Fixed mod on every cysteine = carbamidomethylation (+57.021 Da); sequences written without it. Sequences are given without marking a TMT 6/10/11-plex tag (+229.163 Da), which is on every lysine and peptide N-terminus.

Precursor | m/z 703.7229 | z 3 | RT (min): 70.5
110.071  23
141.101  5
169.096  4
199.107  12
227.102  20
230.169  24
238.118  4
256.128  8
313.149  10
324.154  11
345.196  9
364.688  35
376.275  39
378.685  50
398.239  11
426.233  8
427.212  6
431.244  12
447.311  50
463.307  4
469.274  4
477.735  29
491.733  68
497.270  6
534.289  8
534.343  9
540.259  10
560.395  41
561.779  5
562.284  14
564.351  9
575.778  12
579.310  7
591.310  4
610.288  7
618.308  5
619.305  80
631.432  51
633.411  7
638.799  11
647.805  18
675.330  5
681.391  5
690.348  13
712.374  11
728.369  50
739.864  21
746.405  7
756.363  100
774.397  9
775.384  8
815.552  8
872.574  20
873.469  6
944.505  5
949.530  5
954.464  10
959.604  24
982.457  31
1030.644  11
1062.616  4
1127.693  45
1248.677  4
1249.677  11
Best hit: SNMGHPEPASGLAALAK
Assignment confidence: confident, 99%
PTMs: only the fixed ones | Molecular formula: C86[13C]8H155N23[15N]2O27S | Theoretical neutral mass: 2108.1454 Da | Share of listed intensity explained: 82% | Bonds covered: 14 of 16 | Source protein: Fatty acid synthase (FASN, A0ABI7YDG3) | Location: 480-496 | Species: Felis catus | Observed mass: 2108.147 Da
Interpreted peaks:
- 110.071: immonium H
- 141.101: internal PA-CO
- 169.096: internal PA
- 199.107: internal PE-CO
- 227.102: internal PE
- 230.169: intact tag
- 238.118: internal PAS-H2O
- 256.128: internal PAS
- 313.149: internal PASG
- 324.154: internal PEP
- 376.275: y1
- 378.685: b5(2+)
- 426.233: internal PASGL
- 427.212: b6(2+)
- 431.244: b2
- 447.311: y2
- 491.733: b7(2+)
- 497.270: internal PASGLA
- 534.289: a3
- 540.259: b8(2+)
- 560.395: y3
- 562.284: b3
- 564.351: y10(2+)
- 575.778: b9(2+)
- 591.310: a4
- 610.288: b10-H2O(2+)
- 619.305: b4
- 631.432: y4
- 638.799: b11-H2O(2+)
- 647.805: b11(2+)
- 728.369: a5
- 739.864: b13(2+)
- 756.363: b5
- 775.384: b14(2+)
- 815.552: y6
- 872.574: y7
- 954.464: a7
- 959.604: y8
- 982.457: b7
- 1030.644: y9
- 1127.693: y10
Likely co-fragmented peptide: DLCGVVASK [z=2] - y2 463.307, y3 534.343, b3 618.308, y4 633.411, b4 675.330, b5 774.397, b6 873.469, b7 944.505, y7 949.530, y8 1062.616

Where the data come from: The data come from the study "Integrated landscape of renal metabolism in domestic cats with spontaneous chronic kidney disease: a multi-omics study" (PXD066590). Origin (species): Felis catus. The sample: material: kidney cortex. Proteolysis was carried out with trypsin. What were the spectra measured on? Orbitrap Fusion Lumos.